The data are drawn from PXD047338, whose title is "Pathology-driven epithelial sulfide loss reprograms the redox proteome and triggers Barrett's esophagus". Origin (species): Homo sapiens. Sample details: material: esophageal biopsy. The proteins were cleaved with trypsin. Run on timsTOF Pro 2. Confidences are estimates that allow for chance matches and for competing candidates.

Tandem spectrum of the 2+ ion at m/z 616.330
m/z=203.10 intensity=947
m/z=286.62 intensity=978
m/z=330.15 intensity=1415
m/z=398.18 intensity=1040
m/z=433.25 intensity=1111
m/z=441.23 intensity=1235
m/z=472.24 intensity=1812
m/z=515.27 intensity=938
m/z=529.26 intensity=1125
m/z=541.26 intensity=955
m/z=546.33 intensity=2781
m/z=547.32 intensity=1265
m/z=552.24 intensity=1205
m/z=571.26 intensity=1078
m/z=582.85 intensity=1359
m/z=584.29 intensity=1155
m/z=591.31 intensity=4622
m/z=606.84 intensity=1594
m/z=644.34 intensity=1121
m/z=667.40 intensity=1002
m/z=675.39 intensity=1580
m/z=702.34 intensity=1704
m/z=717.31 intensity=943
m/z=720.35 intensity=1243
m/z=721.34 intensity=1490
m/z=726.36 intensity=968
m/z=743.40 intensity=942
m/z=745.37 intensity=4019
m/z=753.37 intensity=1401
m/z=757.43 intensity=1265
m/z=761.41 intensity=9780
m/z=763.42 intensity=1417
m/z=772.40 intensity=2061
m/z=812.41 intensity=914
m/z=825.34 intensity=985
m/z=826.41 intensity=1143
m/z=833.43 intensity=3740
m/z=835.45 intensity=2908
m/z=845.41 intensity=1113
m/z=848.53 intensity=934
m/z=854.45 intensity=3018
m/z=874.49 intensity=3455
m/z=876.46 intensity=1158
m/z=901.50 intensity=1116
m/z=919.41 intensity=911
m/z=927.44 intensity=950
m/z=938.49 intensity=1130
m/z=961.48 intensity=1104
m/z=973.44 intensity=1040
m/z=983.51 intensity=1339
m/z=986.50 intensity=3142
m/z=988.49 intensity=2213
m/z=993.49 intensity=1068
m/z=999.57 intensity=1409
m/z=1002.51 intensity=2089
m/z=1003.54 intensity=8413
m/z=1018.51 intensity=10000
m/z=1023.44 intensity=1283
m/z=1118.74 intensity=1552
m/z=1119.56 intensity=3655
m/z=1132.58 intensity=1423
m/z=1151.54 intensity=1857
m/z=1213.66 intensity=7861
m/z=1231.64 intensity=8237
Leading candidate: VEELSQALSQK
Probability correct: 0.99
Modifications: none
Matched intensity: 22%
Bonds covered: 5 of 10
Protein match: Golgin subfamily B member 1 (GOLGB1, Q14789)
Order not fixed by the main ion series: S5-Q6, A7-K11
Identified fragments:
  546.33 y5
  743.40 y7-H2O
  761.41 y7
  874.49 y8
  986.50 y9-NH3
  1003.54 y9
  1132.58 y10
Further peaks fit a co-eluting peptide: ITGQLESLESR, 2+, precursor 616.83. Ions: y5 591.31, y6 720.35, y7 833.43, y9 1018.51, y10 1119.56